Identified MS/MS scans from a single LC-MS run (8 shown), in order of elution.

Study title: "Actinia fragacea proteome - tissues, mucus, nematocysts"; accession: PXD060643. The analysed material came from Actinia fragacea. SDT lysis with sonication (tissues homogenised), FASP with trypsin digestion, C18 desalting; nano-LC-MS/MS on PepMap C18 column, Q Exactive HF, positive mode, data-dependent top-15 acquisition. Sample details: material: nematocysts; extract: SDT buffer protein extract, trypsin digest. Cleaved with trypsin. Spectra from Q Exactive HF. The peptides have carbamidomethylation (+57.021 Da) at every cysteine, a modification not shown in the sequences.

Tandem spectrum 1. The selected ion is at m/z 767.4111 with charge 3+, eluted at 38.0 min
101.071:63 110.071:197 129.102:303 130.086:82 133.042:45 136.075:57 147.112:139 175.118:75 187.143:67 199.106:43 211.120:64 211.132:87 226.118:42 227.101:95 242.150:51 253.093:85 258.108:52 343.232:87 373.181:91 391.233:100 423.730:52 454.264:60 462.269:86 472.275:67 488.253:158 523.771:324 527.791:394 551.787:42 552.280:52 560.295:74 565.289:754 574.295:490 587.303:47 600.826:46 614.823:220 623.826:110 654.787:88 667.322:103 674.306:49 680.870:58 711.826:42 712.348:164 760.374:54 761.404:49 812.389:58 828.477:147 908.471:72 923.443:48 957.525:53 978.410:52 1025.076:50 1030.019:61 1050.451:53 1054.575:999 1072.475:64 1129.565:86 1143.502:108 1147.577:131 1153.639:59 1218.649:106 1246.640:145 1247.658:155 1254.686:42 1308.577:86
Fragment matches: y1+ +K 147.112; y3+ +PV 343.232; y4+ +E 472.275; y5+ +D 587.303; y7+ +IK 828.477; y8+ +E 957.525; y9+ +P 1054.575; y9++ 527.791; y10+ +V 1153.639; y11+ +T 1254.686; b2+ +HD 253.093; b8++ 423.730; b9++ +E 488.253; b10++ +A 523.771; b11+ +T 1147.577; b11++ 574.295; b12+ +V 1246.640; b12++ 623.826; y1-H2O+ 129.102; y1-NH3+ 130.086; y4-H2O+ 454.264; b11-H2O+ 1129.565; b11-H2O++ 565.289; b12-H2O++ 614.823; a12+ 1218.649; prec-H2O+++ 761.404; internal-PE-CO 199.106; internal-PGA 226.118; internal-PE 227.101; internal-PEIKDE 712.348; Imm-H 110.071
Likeliest peptide: HDLRPGAVEATVPEIKDEPVK
Match confidence: 0.99
Mods: none
Theoretical neutral mass: 2299.2172 Da
Cleavages seen: 12 of 20
Neutral mass: 2299.211 Da

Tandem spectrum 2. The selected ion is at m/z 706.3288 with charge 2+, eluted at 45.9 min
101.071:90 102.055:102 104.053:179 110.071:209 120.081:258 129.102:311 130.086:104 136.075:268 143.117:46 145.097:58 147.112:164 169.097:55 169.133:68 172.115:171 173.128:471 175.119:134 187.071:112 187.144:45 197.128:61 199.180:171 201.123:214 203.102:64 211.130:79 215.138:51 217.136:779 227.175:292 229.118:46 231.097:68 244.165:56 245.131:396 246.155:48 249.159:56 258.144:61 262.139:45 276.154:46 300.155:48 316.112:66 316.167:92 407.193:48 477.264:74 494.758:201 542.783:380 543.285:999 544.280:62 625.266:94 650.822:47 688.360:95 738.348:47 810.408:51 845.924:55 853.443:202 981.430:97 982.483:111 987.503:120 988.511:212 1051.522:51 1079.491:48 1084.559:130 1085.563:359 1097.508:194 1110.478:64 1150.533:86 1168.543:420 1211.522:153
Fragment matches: y1+ +K 147.112; y2+ +E 276.154; y3+ +M 407.193; y5+ +SM 625.266; y6+ +L 738.348; y8+ +NE 981.430; y9+ +E 1110.478; y10+ +T 1211.522; b2+ +SI 201.123; y1-H2O+ 129.102; y1-NH3+ 130.086; y2-H2O+ 258.144; a2+ 173.128; Imm-E 102.055; Imm-M 104.053
Likeliest peptide: SITENELSMMEK
Match confidence: 0.99
Mods: none
Theoretical neutral mass: 1410.6371 Da
Cleavages seen: 8 of 11
Neutral mass: 1410.643 Da

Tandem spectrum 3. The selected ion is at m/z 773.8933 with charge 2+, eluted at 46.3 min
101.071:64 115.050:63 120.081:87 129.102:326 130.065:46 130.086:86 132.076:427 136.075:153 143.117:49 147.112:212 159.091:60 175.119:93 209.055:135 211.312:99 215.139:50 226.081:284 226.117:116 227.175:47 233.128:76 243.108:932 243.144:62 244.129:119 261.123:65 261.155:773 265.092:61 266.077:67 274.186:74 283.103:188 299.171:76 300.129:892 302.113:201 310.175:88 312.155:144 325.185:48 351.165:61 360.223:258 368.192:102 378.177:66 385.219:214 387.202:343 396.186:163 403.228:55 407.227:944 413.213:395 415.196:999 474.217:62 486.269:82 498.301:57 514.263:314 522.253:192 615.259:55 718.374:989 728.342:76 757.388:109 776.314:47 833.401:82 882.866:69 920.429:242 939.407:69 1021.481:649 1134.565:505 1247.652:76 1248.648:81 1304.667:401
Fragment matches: y1+ +K 147.112; y2+ +Y 310.175; y3+ +P 407.227; y4+ +D 522.253; y6+ +PV 718.374; y7+ +D 833.401; y8+ +S 920.429; y9+ +T 1021.481; y10+ +I 1134.565; y11+ +L 1247.652; y12+ +G 1304.667; b2+ +NQ 243.108; b3+ +G 300.129; b4+ +L 413.213; y1-H2O+ 129.102; y1-NH3+ 130.086; b2-NH3+ 226.081; b3-NH3+ 283.103; b4-NH3+ 396.186; a4+ 385.219; internal-IT 215.139; internal-LI 227.175; internal-PY-CO 233.128; internal-PY 261.123; internal-QGL 299.171; internal-DPV 312.155; Imm-Q 101.071; Imm-Y 136.075; y11+ M+1 1248.648
Likeliest peptide: NQGLITSDPVDPYK
Match confidence: 0.99
Mods: none
Theoretical neutral mass: 1545.7675 Da
Cleavages seen: 11 of 13
Neutral mass: 1545.772 Da

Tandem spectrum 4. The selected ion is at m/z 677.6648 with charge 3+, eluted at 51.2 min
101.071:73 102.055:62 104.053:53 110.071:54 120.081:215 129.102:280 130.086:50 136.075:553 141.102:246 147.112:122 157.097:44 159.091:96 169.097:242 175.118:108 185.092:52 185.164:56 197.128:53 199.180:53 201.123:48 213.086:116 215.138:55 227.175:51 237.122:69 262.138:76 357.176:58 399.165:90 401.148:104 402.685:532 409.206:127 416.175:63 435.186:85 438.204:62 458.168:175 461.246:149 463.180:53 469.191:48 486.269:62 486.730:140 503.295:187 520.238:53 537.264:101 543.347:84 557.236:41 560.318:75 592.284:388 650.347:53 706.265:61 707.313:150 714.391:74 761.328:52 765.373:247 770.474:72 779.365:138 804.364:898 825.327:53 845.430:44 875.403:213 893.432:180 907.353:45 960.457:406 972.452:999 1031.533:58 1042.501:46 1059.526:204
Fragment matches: y1+ +R 175.118; y5+ 461.246; y6+ +M 592.284; y7+ +D 707.313; y8+ +P 804.364; y8++ 402.685; y9+ +A 875.403; y9++ 438.204; y10+ +P 972.452; y10++ 486.730; b4+ 503.295; b5+ +G 560.318; b7+ +PG 714.391; b8+ +M 845.430; b9+ +D 960.457; b10+ +V 1059.526; b4-NH3+ 486.269; b10-NH3+ 1042.501; a10+ 1031.533; internal-PA-CO 141.102; internal-PA 169.097; internal-PD-CO 185.092; internal-VP 197.128; internal-PD 213.086; internal-PGMD 401.148; Imm-M 104.053; Imm-F 120.081
Likeliest peptide: KNFIGPGMDVPAPDMGTGAR
Match confidence: 0.99
Mods: none
Theoretical neutral mass: 2029.9714 Da
Cleavages seen: 12 of 19
Neutral mass: 2029.973 Da

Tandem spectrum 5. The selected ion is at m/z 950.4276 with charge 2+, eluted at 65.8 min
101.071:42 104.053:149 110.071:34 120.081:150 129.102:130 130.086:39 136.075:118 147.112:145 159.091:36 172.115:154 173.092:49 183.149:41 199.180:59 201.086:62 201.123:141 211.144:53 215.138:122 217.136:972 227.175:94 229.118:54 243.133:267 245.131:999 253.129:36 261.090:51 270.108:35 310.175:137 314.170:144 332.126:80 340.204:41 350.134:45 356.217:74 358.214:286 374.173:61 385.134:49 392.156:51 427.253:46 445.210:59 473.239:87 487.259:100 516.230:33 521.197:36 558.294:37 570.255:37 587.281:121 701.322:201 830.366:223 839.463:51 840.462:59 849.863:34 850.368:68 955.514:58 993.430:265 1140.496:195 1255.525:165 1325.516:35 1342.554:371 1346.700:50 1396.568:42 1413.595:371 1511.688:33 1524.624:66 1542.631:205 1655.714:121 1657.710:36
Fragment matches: y1+ +K 147.112; y2+ +Y 310.175; y3+ +Y 473.239; y4+ +N 587.281; y5+ +N 701.322; y6+ +E 830.366; y7+ +Y 993.430; y8+ +F 1140.496; y9+ +D 1255.525; y10+ +S 1342.554; y11+ +A 1413.595; y12+ +E 1542.631; y13+ +L 1655.714; b2+ +ML 245.131; b3+ +L 358.214; b4+ +E 487.259; b5+ +A 558.294; y1-H2O+ 129.102; y1-NH3+ 130.086; y4-NH3+ 570.255; y11-NH3+ 1396.568; y12-H2O+ 1524.624; b3-H2O+ 340.204; a2+ 217.136; internal-EA-CO 173.092; internal-LL-CO 199.180; internal-EA 201.086; internal-LE-CO 215.138; internal-LL 227.175; internal-LE 243.133; internal-LEA 314.170; internal-SDF-H2O 332.126; internal-SDF 350.134; internal-LLE 356.217; internal-NNY 392.156; internal-LLEA 427.253; internal-YENN 521.197; Imm-M 104.053; Imm-F 120.081; Imm-Y 136.075
Likeliest peptide: MLLEASDFYENNYYK
Match confidence: 0.99
Mods: none
Theoretical neutral mass: 1898.8397 Da
Cleavages seen: 13 of 14
Neutral mass: 1898.841 Da

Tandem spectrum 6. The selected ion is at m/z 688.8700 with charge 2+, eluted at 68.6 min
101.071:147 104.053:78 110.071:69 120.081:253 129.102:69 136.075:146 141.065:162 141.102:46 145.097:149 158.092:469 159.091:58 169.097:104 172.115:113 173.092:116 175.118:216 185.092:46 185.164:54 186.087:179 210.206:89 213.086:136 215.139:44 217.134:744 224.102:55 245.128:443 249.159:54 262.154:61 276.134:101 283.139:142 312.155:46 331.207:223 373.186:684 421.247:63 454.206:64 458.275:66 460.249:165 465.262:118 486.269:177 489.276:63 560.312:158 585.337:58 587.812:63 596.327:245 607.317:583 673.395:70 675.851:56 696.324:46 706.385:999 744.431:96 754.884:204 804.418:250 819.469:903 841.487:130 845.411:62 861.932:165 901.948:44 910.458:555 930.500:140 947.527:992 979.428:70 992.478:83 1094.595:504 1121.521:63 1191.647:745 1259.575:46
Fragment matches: y1+ +R 175.118; y3+ +GV 331.207; y4+ +E 460.249; y5+ +F 607.317; y6+ +V 706.385; y7+ +I 819.469; y8+ +Q 947.527; y9+ +F 1094.595; y10+ +P 1191.647; y10++ 596.327; b2+ +NA 186.087; b3+ +P 283.139; y8-NH3+ 930.500; y8-H2O++ 465.262; y10-NH3++ 587.812; a2+ 158.092; internal-AP-CO 141.102; internal-AP 169.097; internal-PF-CO 217.134; internal-PF 245.128; internal-FQ 276.134; internal-PFQ 373.186; internal-PFQI 486.269; internal-PFQIV 585.337; Imm-Q 101.071; Imm-F 120.081
Likeliest peptide: NAPFQIVFEGVR
Match confidence: 0.99
Mods: none
Theoretical neutral mass: 1375.7248 Da
Cleavages seen: 9 of 11
Neutral mass: 1375.725 Da

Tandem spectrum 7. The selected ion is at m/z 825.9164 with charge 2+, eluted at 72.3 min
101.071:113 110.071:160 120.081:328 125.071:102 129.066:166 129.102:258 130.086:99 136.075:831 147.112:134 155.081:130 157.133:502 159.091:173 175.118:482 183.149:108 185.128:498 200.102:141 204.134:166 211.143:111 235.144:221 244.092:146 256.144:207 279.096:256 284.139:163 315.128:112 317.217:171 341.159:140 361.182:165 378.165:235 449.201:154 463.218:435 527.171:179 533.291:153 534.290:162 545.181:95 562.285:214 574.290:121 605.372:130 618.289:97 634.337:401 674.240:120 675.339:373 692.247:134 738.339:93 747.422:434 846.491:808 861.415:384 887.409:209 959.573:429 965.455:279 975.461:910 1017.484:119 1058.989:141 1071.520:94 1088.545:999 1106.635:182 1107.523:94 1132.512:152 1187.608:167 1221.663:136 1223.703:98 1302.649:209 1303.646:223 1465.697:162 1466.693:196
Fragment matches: y1+ +K 147.112; y2+ +G 204.134; y3+ +L 317.217; y5+ +SE 533.291; y6+ +T 634.337; y7+ +I 747.422; y8+ +V 846.491; y9+ +I 959.573; y10+ +F 1106.635; y11+ +D 1221.663; b2+ +AG 129.066; b3+ +A 200.102; b4+ +D 315.128; b6+ +DD 545.181; b7+ +F 692.247; b10+ +IVI 1017.484; y1-H2O+ 129.102; y1-NH3+ 130.086; b6-H2O+ 527.171; b7-H2O+ 674.240; a2+ 101.071; internal-GAD 244.092; Imm-F 120.081
Likeliest peptide: AGADDDFIVITSELGK
Match confidence: 0.99
Mods: none
Theoretical neutral mass: 1649.8148 Da
Cleavages seen: 13 of 15
Neutral mass: 1649.818 Da

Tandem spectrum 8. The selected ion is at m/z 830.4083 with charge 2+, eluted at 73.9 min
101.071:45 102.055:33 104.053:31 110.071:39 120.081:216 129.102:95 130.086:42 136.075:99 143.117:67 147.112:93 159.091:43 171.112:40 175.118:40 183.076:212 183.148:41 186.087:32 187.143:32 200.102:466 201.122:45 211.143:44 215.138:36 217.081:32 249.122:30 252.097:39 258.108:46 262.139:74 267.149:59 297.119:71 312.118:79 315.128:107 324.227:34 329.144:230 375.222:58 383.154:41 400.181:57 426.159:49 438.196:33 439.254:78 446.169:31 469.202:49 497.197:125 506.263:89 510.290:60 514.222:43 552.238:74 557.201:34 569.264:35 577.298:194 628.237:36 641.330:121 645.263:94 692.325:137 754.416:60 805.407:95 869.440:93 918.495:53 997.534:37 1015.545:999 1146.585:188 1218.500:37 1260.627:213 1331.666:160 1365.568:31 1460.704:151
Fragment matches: y1+ +K 147.112; y2+ +D 262.139; y3+ +L 375.222; y4+ +M 506.263; y5+ +A 577.298; y6+ +D 692.325; y7+ +L 805.407; y8+ +L 918.495; y9+ +P 1015.545; y10+ +M 1146.585; y11+ +N 1260.627; y12+ +A 1331.666; y13+ +E 1460.704; b2+ +AQ 200.102; b3+ +E 329.144; b4+ +A 400.181; b5+ +N 514.222; b6+ +M 645.263; y1-H2O+ 129.102; y1-NH3+ 130.086; y9-H2O+ 997.534; b2-NH3+ 183.076; b3-NH3+ 312.118; b4-NH3+ 383.154; b5-NH3+ 497.197; b6-NH3+ 628.237; internal-PL-CO 183.148; internal-AN 186.087; internal-PL 211.143; internal-QE 258.108; internal-EAN-H2O 297.119; internal-EAN 315.128; internal-PLL 324.227; internal-PLLD 439.254; internal-EANM 446.169; internal-PLLDA 510.290; internal-PLLDAM 641.330; Imm-Q 101.071; Imm-E 102.055; Imm-M 104.053
Likeliest peptide: AQEANMPLLDAMLDK
Match confidence: 0.99
Mods: none
Theoretical neutral mass: 1658.8008 Da
Cleavages seen: 13 of 14
Neutral mass: 1658.802 Da